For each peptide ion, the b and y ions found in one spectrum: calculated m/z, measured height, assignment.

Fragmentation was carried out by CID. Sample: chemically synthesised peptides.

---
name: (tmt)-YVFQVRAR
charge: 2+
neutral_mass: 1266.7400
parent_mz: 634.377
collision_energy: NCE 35
mz: [175.12, 246.16, 251.17, 315.20, 388.73, 393.23, 402.26, 438.26, 492.30, 501.33, 511.80, 547.32, 629.38, 639.37, 767.43, 776.45, 866.50, 875.52, 1022.60, 1093.64]
relInt: [2, 23, 3, 1, 3, 100, 8, 6, 76, 25, 45, 60, 15, 16, 35, 52, 28, 64, 28, 90]
annotation: ["y1", "y2", "y4^2+", "y5^2+", "y6^2+", "b1", "y3", "y7^2+", "b2", "y4", "b6^2+", "b7^2+", "y5", "b3", "b4", "y6", "b5", "y7", "b6", "b7"]

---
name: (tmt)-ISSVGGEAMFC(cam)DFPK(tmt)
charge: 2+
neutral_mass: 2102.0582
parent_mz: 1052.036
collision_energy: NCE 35
mz: [343.25, 376.28, 430.29, 473.33, 517.32, 616.39, 620.40, 673.41, 730.43, 735.42, 859.47, 895.45, 930.51, 1042.52, 1061.55, 1173.56, 1208.62, 1244.60, 1368.65, 1373.64, 1430.66, 1483.68, 1487.69, 1586.75, 1630.74, 1673.79, 1760.82]
relInt: [7, 28, 7, 43, 13, 15, 77, 10, 6, 7, 34, 16, 27, 10, 14, 12, 15, 19, 6, 3, 8, 100, 25, 5, 22, 5, 12]
annotation: ["b1", "y1", "b2", "y2", "b3", "b4", "y3", "b5", "b6", "y4", "b7", "y5", "b8", "y6", "b9", "y7", "b10", "y8", "b11", "y9", "y10", "b12", "y11", "y12", "b13", "y13", "y14"]

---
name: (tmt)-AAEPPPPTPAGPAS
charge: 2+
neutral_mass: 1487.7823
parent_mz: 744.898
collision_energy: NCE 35
mz: [274.14, 301.21, 331.16, 372.24, 499.25, 501.29, 598.34, 695.39, 792.45, 794.40, 891.46, 988.51, 990.55, 1158.64, 1215.66]
relInt: [4, 1, 6, 2, 74, 35, 4, 4, 1, 2, 3, 30, 100, 9, 15]
annotation: ["y3", "b1", "y4", "b2", "y6", "b3", "b4", "b5", "b6", "y9", "y10", "y11", "b8", "b10", "b11"]

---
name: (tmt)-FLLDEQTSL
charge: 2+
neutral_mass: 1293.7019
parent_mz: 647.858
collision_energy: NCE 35
mz: [219.13, 320.18, 377.24, 448.24, 490.32, 577.28, 603.41, 692.31, 718.43, 805.39, 847.48, 918.48, 975.53, 1076.58]
relInt: [40, 27, 7, 13, 13, 13, 47, 27, 27, 7, 33, 13, 87, 100]
annotation: ["y2", "y3", "b1", "y4", "b2", "y5", "b3", "y6", "b4", "y7", "b5", "y8", "b6", "b7"]

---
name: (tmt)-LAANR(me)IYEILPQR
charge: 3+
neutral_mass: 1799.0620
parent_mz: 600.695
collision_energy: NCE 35
mz: [175.12, 303.18, 313.70, 343.25, 378.22, 385.25, 400.23, 414.29, 441.79, 459.76, 485.33, 513.31, 516.30, 523.32, 587.84, 626.40, 644.38, 658.38, 693.90, 700.93, 729.41, 749.45, 755.44, 769.49, 813.48, 882.57, 918.50, 1031.59, 1045.64, 1174.68, 1287.76, 1400.85]
relInt: [5, 3, 2, 12, 2, 14, 15, 11, 7, 4, 12, 19, 9, 11, 65, 28, 64, 5, 6, 100, 34, 27, 15, 3, 39, 2, 25, 12, 5, 2, 2, 5]
annotation: ["y1", "y2", "y5^2+", "b1", "y6^2+", "b5^2+", "y3", "b2", "b6^2+", "y7^2+", "b3", "y4", "y8^2+", "b7^2+", "b8^2+", "y5", "b9^2+", "y10^2+", "y11^2+", "b10^2+", "y12^2+", "b11^2+", "y6", "b5", "b12^2+", "b6", "y7", "y8", "b7", "b8", "b9", "b10"]

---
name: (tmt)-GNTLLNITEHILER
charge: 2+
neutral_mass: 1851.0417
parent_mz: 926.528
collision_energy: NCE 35
mz: [287.19, 304.16, 401.23, 417.25, 502.28, 505.79, 530.33, 615.37, 661.87, 667.39, 675.89, 718.41, 726.41, 728.45, 774.95, 783.44, 796.43, 839.47, 842.49, 897.48, 955.58, 1010.56, 1056.63, 1124.61, 1185.67, 1237.69, 1322.73, 1350.77, 1435.81, 1451.82, 1548.89, 1565.86, 1677.94]
relInt: [3, 3, 17, 14, 29, 11, 14, 60, 60, 100, 3, 31, 20, 71, 6, 11, 20, 86, 57, 69, 40, 23, 23, 71, 77, 63, 26, 20, 14, 14, 11, 11, 51]
annotation: ["b1", "y2", "b2", "y3", "b3", "y8^2+", "y4", "b4", "b10^2+", "y5", "y11^2+", "b11^2+", "y12^2+", "b5", "b12^2+", "y13^2+", "y6", "b13^2+", "b6", "y7", "b7", "y8", "b8", "y9", "b9", "y10", "b10", "y11", "b11", "y12", "b12", "y13", "b13"]

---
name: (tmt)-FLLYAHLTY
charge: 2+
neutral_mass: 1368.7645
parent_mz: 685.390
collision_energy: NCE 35
mz: [283.13, 377.24, 440.73, 487.79, 490.32, 533.27, 544.33, 594.85, 603.41, 604.31, 766.47, 767.37, 837.51, 974.57, 1087.65]
relInt: [1, 1, 1, 100, 2, 4, 76, 99, 12, 6, 9, 5, 39, 10, 1]
annotation: ["y2", "b1", "y7^2+", "b6^2+", "b2", "y4", "b7^2+", "b8^2+", "b3", "y5", "b4", "y6", "b5", "b6", "b7"]

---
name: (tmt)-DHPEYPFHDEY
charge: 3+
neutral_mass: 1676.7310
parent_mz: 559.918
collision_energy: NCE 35
mz: [182.08, 241.63, 345.20, 354.68, 404.17, 426.15, 436.21, 482.26, 484.74, 485.70, 550.22, 598.75, 626.80, 667.28, 684.31, 708.35, 710.28, 748.84, 807.33, 871.41, 970.39, 1099.44, 1115.54]
relInt: [2, 2, 9, 33, 4, 4, 20, 100, 9, 5, 9, 89, 15, 5, 20, 4, 1, 10, 21, 5, 20, 1, 2]
annotation: ["y1", "b2^2+", "b1", "b4^2+", "y6^2+", "y3", "b5^2+", "b2", "b6^2+", "y7^2+", "y8^2+", "y9^2+", "b8^2+", "y10^2+", "b9^2+", "b4", "y5", "b10^2+", "y6", "b5", "y7", "y8", "b7"]

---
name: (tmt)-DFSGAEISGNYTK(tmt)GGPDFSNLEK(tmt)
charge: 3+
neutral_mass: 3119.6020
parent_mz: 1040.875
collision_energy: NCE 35
mz: [345.20, 376.28, 483.78, 492.27, 505.32, 579.30, 589.82, 618.40, 636.32, 707.36, 732.45, 819.48, 825.47, 836.40, 875.99, 914.98, 943.49, 949.48, 957.52, 966.55, 972.00, 1014.54, 1020.53, 1043.05, 1078.04, 1081.57, 1086.57, 1093.54, 1143.11, 1151.57, 1178.63, 1195.09, 1207.58, 1235.65, 1243.15, 1252.11, 1271.66, 1292.67, 1308.65, 1315.18, 1370.64, 1373.17, 1388.71, 1471.69, 1649.93, 1750.97, 1828.95, 1942.99]
relInt: [14, 19, 2, 5, 7, 8, 2, 10, 6, 13, 7, 13, 8, 29, 12, 20, 20, 24, 15, 97, 18, 9, 17, 1, 100, 9, 20, 4, 11, 12, 14, 4, 19, 8, 7, 6, 9, 18, 10, 12, 9, 11, 24, 6, 3, 2, 1, 2]
annotation: ["b1", "y1", "y6^2+", "b2", "y2", "b3", "y8^2+", "y3", "b4", "b5", "y4", "y5", "y11^2+", "b6", "y12^2+", "b13^2+", "b14^2+", "b7", "y13^2+", "y6", "b15^2+", "y14^2+", "b16^2+", "y15^2+", "b17^2+", "y7", "y16^2+", "b9", "y17^2+", "b18^2+", "y8", "b19^2+", "b10", "y9", "y19^2+", "b20^2+", "y20^2+", "y10", "b21^2+", "y21^2+", "b11", "b22^2+", "y22^2+", "b12", "y11", "y12", "b13", "b15"]

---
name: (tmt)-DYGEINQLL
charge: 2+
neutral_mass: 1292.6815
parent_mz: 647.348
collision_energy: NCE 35
mz: [245.19, 487.29, 600.37, 694.32, 807.41, 921.45, 1049.51]
relInt: [22, 33, 22, 33, 78, 22, 100]
annotation: ["y2", "y4", "y5", "b4", "b5", "b6", "b7"]

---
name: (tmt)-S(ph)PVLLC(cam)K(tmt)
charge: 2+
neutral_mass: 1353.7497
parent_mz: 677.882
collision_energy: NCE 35
mz: [376.28, 397.17, 479.80, 536.31, 593.29, 649.39, 706.37, 762.47, 819.46, 861.54, 958.60, 979.49]
relInt: [6, 41, 2, 13, 8, 18, 8, 13, 6, 1, 100, 2]
annotation: ["y1", "b1", "y6^2+", "y2", "b3", "y3", "b4", "y4", "b5", "y5", "y6", "b6"]

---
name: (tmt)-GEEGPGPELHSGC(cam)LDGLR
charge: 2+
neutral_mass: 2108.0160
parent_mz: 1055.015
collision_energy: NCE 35
mz: [345.22, 416.23, 460.25, 545.28, 573.34, 602.30, 616.81, 660.33, 699.35, 733.37, 754.37, 756.37, 768.85, 782.88, 790.39, 825.39, 847.40, 853.43, 877.42, 882.91, 911.42, 967.96, 982.47, 1014.48, 1095.55, 1127.56, 1232.61, 1256.61, 1319.64, 1353.66, 1376.66, 1410.68, 1507.73, 1536.70, 1564.75, 1649.78, 1693.80, 1764.81, 1821.83, 1822.84, 1934.91]
relInt: [79, 36, 4, 73, 4, 41, 3, 7, 7, 4, 6, 29, 6, 12, 24, 4, 3, 4, 48, 20, 11, 20, 72, 49, 37, 49, 35, 1, 9, 25, 4, 14, 31, 3, 47, 4, 10, 100, 2, 3, 10]
annotation: ["y3", "b2", "y4", "b3", "y5", "b4", "b10^2+", "b11^2+", "b5", "y6", "y14^2+", "b6", "b13^2+", "y15^2+", "y7", "b14^2+", "y16^2+", "b7", "y8", "b15^2+", "b16^2+", "b17^2+", "b8", "y9", "b9", "y10", "b10", "y11", "b11", "y12", "b12", "y13", "y14", "b13", "y15", "b14", "y16", "b15", "b16", "y17", "b17"]

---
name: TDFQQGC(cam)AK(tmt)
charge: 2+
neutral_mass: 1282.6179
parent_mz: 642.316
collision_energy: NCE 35
mz: [364.15, 376.28, 447.31, 460.74, 492.21, 534.28, 591.79, 607.34, 620.27, 664.36, 677.29, 792.42, 837.32, 908.36, 920.48]
relInt: [6, 60, 46, 25, 17, 50, 12, 27, 100, 83, 8, 48, 13, 15, 4]
annotation: ["b3", "y1", "y2", "y6^2+", "b4", "y7^2+", "y8^2+", "y3", "b5", "y4", "b6", "y5", "b7", "b8", "y6"]

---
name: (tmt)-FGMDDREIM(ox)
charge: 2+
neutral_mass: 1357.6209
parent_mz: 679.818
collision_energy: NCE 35
mz: [279.14, 377.24, 434.26, 476.23, 540.75, 564.28, 565.30, 597.29, 794.33, 795.35, 925.38, 951.46, 982.40, 1080.50, 1193.58]
relInt: [2, 19, 16, 17, 63, 44, 35, 100, 9, 70, 2, 2, 16, 1, 6]
annotation: ["y2", "b1", "b2", "b6^2+", "b7^2+", "y4", "b3", "b8^2+", "y6", "b5", "y7", "b6", "y8", "b7", "b8"]